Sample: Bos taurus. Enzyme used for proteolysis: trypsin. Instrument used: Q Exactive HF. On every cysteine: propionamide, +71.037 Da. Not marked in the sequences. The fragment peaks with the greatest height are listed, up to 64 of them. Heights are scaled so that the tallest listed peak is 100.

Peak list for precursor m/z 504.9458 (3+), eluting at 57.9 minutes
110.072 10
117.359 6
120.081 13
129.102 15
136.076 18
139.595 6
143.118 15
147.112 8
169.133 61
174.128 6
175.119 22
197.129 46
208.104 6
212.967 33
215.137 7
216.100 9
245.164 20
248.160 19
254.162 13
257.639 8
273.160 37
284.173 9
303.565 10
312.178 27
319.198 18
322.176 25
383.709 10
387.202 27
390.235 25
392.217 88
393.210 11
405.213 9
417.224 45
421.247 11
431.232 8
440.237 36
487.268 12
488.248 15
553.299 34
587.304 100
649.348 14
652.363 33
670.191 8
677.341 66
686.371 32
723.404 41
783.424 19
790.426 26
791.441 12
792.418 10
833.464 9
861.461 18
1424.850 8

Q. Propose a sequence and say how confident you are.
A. RPYPYLAVYAATK
Assignment confidence: near certain

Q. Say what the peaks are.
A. {"147.112": "y1", "248.160": "y2", "319.198": "y3", "390.235": "y4", "553.299": "y5", "652.363": "y6", "723.404": "y7", "254.162": "b2", "417.224": "b3", "257.639": "b4 2+", "677.341": "b5", "790.426": "b6", "861.461": "b7", "431.232": "b7 2+", "129.102": "y1-H2O", "387.202": "b6-NH3 2+", "649.348": "a5", "833.464": "a7", "405.213": "int. AVYA", "136.076": "imm. Y"}

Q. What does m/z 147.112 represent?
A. m/z 147.112: y1, the last residue (K), charge 1+.

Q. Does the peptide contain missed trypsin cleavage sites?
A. No site was missed.

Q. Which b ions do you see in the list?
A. b2, b3, b4, b5, b6 and b7.